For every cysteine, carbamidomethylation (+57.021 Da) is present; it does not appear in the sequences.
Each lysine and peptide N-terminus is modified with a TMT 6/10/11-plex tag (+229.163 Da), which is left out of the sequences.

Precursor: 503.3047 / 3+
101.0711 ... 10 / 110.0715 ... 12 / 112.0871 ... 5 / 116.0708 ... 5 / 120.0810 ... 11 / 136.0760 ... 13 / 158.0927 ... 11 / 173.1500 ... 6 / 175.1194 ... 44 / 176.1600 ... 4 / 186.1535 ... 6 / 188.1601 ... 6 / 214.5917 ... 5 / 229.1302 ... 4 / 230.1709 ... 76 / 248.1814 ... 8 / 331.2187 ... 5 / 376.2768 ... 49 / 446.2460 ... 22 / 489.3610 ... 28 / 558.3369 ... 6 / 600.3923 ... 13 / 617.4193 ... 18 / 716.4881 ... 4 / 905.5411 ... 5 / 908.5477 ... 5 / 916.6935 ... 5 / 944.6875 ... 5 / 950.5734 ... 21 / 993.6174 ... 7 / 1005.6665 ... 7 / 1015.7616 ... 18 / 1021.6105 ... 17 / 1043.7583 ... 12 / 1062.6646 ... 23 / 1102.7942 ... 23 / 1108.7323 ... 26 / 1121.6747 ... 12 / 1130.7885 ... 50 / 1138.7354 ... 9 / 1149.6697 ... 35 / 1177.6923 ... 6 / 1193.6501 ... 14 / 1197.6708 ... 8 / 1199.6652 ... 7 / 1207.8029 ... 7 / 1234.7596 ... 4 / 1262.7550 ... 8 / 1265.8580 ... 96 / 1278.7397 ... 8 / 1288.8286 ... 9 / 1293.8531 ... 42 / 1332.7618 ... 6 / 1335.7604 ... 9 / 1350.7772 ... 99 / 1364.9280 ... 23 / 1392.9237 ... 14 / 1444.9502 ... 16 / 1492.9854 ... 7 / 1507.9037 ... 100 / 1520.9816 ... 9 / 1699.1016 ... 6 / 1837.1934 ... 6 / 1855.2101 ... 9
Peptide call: TDFKAQLAR (secure)
Chemical formula: C62[13C]8H116N16[15N]2O18 | Theoretical neutral mass: 1506.8924 Da | Bonds covered: 7 of 8 | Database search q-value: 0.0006 | Taxon: Homo sapiens | Neutral mass: 1506.892 Da
Peak labels: 101.0711: Q immonium; 112.0871: R-NH3 immonium; 120.0810: F immonium; 158.0927: y1-NH3+; 175.1194: y1+; 229.1302: y2-NH3+; 230.1709: whole tag; 331.2187: b1+; 446.2460: b2+; 558.3369: y5+; 950.5734: b4+; 993.6174: a5+; 1021.6105: b5+; 1062.6646: y7+; 1121.6747: a6+; 1149.6697: b6+; 1177.6923: y8+; 1234.7596: a7+; 1262.7550: b7+; 1507.9037: precursor+

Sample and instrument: Sample source (organism): Homo sapiens. Sample conditions: strain: iPSC line with NKX2-1 GFP and SFTPC tdTomato reporters; material: iPSC-derived alveolar epithelial type 2 cells; genotype: doxycycline-inducible KRAS G12D in AAVS1; extract: whole proteome; tmt mix: doxycycline vs vehicle. Protease for the digest: trypsin. MS instrument: Q Exactive HF-X. Note that fragments of known charge are reported as if singly charged.